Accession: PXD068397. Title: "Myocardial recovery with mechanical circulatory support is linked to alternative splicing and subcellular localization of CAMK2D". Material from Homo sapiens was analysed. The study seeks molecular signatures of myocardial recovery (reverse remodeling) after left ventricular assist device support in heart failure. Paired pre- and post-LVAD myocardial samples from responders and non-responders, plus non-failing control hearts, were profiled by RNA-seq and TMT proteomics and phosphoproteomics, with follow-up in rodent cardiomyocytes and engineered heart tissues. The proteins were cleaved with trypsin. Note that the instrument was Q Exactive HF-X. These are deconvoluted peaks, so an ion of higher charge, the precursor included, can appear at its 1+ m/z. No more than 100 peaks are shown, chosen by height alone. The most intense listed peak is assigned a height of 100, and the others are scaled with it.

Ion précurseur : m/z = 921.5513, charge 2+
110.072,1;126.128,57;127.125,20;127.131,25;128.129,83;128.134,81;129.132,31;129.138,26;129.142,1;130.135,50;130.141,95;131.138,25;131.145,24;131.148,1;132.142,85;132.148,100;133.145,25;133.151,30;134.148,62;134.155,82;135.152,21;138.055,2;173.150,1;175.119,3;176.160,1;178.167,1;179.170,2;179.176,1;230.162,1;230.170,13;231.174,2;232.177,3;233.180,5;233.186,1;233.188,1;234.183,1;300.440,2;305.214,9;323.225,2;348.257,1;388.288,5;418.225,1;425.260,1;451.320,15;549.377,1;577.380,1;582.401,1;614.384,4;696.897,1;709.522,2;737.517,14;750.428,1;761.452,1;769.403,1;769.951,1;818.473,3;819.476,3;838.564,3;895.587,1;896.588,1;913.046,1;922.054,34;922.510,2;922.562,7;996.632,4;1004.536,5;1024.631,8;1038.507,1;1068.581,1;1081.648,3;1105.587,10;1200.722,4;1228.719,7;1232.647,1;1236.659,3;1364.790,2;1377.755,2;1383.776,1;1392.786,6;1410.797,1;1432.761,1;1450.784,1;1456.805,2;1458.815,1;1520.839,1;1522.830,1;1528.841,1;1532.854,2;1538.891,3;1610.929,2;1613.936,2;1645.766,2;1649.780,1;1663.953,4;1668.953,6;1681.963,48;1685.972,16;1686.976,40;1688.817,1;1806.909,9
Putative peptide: [TMTpro]-K[TMTpro]TGEGFYK[TMTpro]
Match confidence: 99%
Mods: a TMTpro tag on the N-terminus, a TMTpro tag on K1 and a TMTpro tag on K8
Elemental formula: C67[13C]21H139N13[15N]6O22
Theoretical neutral mass: 1841.0869 Da
Precursor error: +0.6 ppm
Intensity explained: 79%
Bond coverage: 7 of 7
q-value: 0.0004
Source protein: Hydroxyacyl-coenzyme A dehydrogenase, mitochondrial (HADH, Q16836)
Organism: Homo sapiens
Observed mass: 1841.088 Da
Order not shown by the fragments: none
Interpreted peaks: 126.128 reporter; 127.125 reporter; 127.131 reporter; 128.129 reporter; 128.134 reporter; 129.132 reporter; 129.138 reporter; 129.142 reporter; 130.135 reporter; 130.141 reporter; 131.138 reporter; 131.145 reporter; 131.148 reporter; 132.142 reporter; 132.148 reporter; 133.145 reporter; 133.151 reporter; 134.148 reporter; 134.155 reporter; 135.152 reporter; 305.214 intact tag; 451.320 y1; 614.384 y2; 709.522 a1; 737.517 b1; 761.452 y3; 818.473 y4; 819.476 y4 iso1; 838.564 b2; 895.587 b3; 913.046 p-NH3²⁺; 996.632 a4; 1004.536 y6; 1024.631 b4; 1081.648 b5; 1105.587 y7; 1200.722 a6; 1228.719 b6